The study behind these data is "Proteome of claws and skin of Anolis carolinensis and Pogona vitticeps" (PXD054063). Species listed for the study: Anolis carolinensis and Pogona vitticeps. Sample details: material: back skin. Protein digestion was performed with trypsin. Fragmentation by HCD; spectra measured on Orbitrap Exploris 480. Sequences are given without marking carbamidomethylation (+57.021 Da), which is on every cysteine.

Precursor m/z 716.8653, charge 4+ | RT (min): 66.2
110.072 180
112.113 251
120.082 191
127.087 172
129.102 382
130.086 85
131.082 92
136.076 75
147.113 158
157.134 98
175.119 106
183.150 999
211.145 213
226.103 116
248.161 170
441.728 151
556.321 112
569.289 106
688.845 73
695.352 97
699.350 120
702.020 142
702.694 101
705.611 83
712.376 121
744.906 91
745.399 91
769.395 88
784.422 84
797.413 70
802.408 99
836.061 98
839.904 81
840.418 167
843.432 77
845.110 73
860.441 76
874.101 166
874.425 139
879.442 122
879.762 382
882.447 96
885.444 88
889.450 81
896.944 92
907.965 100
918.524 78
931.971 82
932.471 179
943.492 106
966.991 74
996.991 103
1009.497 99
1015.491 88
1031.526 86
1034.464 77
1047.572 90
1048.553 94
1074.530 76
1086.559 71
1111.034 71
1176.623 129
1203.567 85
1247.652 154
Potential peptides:
1) [Delta:H(2)C(2)]-ALQEAHQQTLDDLQAEEDKVNTLTK, 35%
Fragment assignments: Imm-H at 110.07, y1-H2O at 129.10, y1-NH3 at 130.09, y1 at 147.11, a2 at 183.15, b2 at 211.15, y2 at 248.16, y13++ at 744.91, y14++ at 802.41, y23+++ at 885.44, y16-NH3++ at 907.97, y8 at 918.52, b8 at 932.47, y17++ at 966.99, b9-H2O at 1015.49, y9 at 1047.57, y10 at 1176.62, y11 at 1247.65